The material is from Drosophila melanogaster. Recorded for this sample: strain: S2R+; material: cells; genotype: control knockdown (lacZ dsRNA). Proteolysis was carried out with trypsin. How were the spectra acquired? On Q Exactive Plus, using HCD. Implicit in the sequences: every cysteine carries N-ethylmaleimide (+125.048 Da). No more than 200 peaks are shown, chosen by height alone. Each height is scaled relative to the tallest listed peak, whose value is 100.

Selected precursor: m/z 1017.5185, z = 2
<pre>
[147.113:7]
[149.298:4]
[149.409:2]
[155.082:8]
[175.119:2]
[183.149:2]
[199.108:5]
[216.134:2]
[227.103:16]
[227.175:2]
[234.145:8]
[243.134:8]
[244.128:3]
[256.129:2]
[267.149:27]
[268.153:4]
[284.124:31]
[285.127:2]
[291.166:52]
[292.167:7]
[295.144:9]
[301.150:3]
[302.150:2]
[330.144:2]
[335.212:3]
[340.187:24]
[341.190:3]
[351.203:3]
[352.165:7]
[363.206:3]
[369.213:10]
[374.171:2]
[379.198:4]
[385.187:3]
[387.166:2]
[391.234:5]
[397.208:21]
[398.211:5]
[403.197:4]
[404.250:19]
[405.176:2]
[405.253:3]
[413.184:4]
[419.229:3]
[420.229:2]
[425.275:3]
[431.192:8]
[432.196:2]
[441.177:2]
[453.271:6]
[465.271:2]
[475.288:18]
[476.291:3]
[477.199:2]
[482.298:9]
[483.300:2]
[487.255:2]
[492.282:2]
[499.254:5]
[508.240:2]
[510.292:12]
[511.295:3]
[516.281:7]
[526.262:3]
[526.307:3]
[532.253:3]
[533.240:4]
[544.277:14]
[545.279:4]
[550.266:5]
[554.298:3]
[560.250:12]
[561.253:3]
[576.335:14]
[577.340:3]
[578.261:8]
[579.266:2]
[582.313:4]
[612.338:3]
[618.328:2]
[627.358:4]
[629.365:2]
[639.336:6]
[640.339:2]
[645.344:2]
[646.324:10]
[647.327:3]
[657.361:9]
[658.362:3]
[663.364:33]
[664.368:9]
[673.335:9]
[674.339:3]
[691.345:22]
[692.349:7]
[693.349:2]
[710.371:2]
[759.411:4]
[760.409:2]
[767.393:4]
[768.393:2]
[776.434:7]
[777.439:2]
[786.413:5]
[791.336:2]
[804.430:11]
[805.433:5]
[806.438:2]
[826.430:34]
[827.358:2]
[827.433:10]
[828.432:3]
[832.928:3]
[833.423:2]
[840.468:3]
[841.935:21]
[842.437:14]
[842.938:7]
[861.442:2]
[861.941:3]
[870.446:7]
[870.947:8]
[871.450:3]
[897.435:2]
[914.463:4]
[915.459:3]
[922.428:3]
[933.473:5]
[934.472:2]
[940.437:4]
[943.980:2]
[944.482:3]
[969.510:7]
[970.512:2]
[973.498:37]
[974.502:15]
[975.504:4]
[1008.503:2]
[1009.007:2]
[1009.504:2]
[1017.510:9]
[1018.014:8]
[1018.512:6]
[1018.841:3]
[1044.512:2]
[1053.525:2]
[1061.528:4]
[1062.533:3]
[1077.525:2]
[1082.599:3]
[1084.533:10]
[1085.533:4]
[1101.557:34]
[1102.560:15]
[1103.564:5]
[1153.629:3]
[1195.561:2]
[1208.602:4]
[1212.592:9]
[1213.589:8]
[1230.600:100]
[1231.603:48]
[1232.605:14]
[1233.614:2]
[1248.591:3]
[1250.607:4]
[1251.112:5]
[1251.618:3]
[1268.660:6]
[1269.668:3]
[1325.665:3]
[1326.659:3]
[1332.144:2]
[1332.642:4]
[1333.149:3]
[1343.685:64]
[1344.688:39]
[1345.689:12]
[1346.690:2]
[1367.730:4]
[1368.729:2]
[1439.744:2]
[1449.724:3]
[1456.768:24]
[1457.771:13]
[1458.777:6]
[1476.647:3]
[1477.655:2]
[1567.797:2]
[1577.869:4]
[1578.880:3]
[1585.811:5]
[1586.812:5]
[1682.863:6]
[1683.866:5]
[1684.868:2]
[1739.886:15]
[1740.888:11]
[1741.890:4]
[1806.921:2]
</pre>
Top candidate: FFGPELIEQFYSTAIGSK (99%)
Theoretical neutral mass: 2033.0146 Da | Cleavages seen: 17 of 17 | Protein match: Ubiquitin carboxyl-terminal hydrolase (Usp5, Q9VZU7) | Protein positions: 538-555 | Species: Drosophila melanogaster | Order not fixed by the main ion series: none
Matched peaks: y1+ at 147.11, int GP at 155.08, int PE-CO at 199.11, y2-H2O+ at 216.13, int PE at 227.10, int LI at 227.18, y2+ at 234.15, int EL at 243.13, a2+ at 267.15, a2+ M+1 at 268.15, int GPE at 284.12, int GPE M+1 at 285.13, y3+ at 291.17, b2+ at 295.14, int FGP at 302.15, int PEL at 340.19, int PEL M+1 at 341.19, b3+ at 352.17, int EQF-H2O at 387.17, int GPEL at 397.21, int GPEL M+1 at 398.21, y4+ at 404.25, int EQF at 405.18, y4+ M+1 at 405.25, int FGPE at 431.19, int FGPE M+1 at 432.20, int PELI at 453.27, y5+ at 475.29, y5+ M+1 at 476.29, y9++ at 487.26, a5+ at 550.27, b5-H2O+ at 560.25, b5-H2O+ M+1 at 561.25, y6+ at 576.34, y6+ M+1 at 577.34, b5+ at 578.26, b5+ M+1 at 579.27, int PELIE at 582.31, y7+ at 663.36, y7+ M+1 at 664.37, b6-H2O+ at 673.34, b6-H2O+ M+1 at 674.34, b6+ at 691.35, b6+ M+1 at 692.35, b6+ M+2 at 693.35, int PELIEQ at 710.37, a7+ at 776.43, a7+ M+1 at 777.44, b7-H2O+ at 786.41, b7+ at 804.43, b7+ M+1 at 805.43, b7+ M+2 at 806.44, y8+ at 826.43, y8+ M+1 at 827.43, y8+ M+2 at 828.43, y15-H2O++ at 832.93, y15-H2O++ M+1 at 833.42, y15++ at 841.94, y15++ M+1 at 842.44, y15++ M+2 at 842.94, y16-H2O++ at 861.44, y16-NH3++ at 861.94, y16++ at 870.45, y16++ M+1 at 870.95, y16++ M+2 at 871.45, b8+ at 933.47, b8+ M+1 at 934.47, y17++ at 943.98, y17++ M+1 at 944.48, y9+ at 973.50, y9+ M+1 at 974.50, y9+ M+2 at 975.50, prec-H2O++ at 1008.50, prec-H2O++ M+1 at 1009.01, prec-H2O++ M+2 at 1009.50, prec++ at 1017.51, prec++ M+1 at 1018.01, prec++ M+2 at 1018.51, b9-NH3+ at 1044.51, b9+ at 1061.53, b9+ M+1 at 1062.53, y10-NH3+ at 1084.53, y10-NH3+ M+1 at 1085.53, y10+ at 1101.56, y10+ M+1 at 1102.56, y10+ M+2 at 1103.56, b10+ at 1208.60, y11-H2O+ at 1212.59, y11-H2O+ M+1 at 1213.59, y11+ at 1230.60, y11+ M+1 at 1231.60, y11+ M+2 at 1232.61, y11+ M+3 at 1233.61, y12-H2O+ at 1325.67, y12-NH3+ at 1326.66, y12+ at 1343.69, y12+ M+1 at 1344.69, y12+ M+2 at 1345.69, y12+ M+3 at 1346.69, y13-NH3+ at 1439.74, y13+ at 1456.77, y13+ M+1 at 1457.77, y13+ M+2 at 1458.78, y14-H2O+ at 1567.80, y14+ at 1585.81, y14+ M+1 at 1586.81, y15+ at 1682.86, y15+ M+1 at 1683.87, y15+ M+2 at 1684.87, y16+ at 1739.89, y16+ M+1 at 1740.89, y16+ M+2 at 1741.89
Apparently also in the isolation window: YKVYPTYDFACPIVDAIENVTHTLR/3 at m/z 1018.51, with y1+ at 175.12, b2+ at 292.17, b3+ at 391.23, y4+ at 526.31, b4+ at 554.30, y5+ at 627.36, y7+ at 840.47, b7+ at 915.46, y8+ at 969.51, y9+ at 1082.60, y10+ at 1153.63, b10+ at 1248.59, y11+ at 1268.66, y12+ at 1367.73, b11+ at 1476.65, y14+ at 1577.87